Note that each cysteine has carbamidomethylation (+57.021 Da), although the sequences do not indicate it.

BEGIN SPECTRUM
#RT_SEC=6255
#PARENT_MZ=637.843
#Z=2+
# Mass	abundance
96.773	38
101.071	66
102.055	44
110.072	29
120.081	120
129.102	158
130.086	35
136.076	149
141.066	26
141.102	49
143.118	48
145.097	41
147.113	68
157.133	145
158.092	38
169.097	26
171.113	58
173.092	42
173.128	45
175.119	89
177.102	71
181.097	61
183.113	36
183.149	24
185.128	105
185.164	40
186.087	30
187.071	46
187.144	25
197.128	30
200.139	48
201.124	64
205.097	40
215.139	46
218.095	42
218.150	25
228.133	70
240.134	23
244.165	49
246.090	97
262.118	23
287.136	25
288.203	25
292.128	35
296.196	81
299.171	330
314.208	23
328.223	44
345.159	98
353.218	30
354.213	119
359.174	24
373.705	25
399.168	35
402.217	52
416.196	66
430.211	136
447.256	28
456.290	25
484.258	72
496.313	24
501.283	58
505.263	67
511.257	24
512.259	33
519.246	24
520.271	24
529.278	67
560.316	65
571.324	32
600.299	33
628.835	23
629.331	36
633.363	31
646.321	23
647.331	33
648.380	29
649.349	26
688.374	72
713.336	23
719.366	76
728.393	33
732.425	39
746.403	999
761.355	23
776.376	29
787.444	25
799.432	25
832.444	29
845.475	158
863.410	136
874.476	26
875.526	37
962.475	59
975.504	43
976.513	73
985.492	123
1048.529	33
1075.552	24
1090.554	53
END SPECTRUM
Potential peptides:
* ALNMVPTTTGAAK, high, 99%
Modified residues: none; Molecular formula: C54H95N15O18S; Monoisotopic mass: 1273.6700 Da; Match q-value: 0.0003
Marked peaks:
129.102 y1-18
130.086 y1-17
147.113 y1
157.133 a2
185.128 b2
200.139 y2-18
201.124 y2-17
218.150 y2
299.171 b3
345.159 NMV internal
359.174 LNM internal
373.705 y8^2
402.217 a4
430.211 b4
447.256 y5
501.283 a5
529.278 b5
628.835 prec-18^2
629.331 prec-17^2
649.349 y7
728.393 y8-18
746.403 y8
845.475 y9
976.513 y10
1090.554 y11

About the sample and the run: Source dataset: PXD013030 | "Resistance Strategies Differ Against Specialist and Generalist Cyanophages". Experimental condition: organism: Synechococcus; treatment: cyanophage infection. Peptides were produced with trypsin as the protease. Which instrument and fragmentation? Q Exactive and HCD.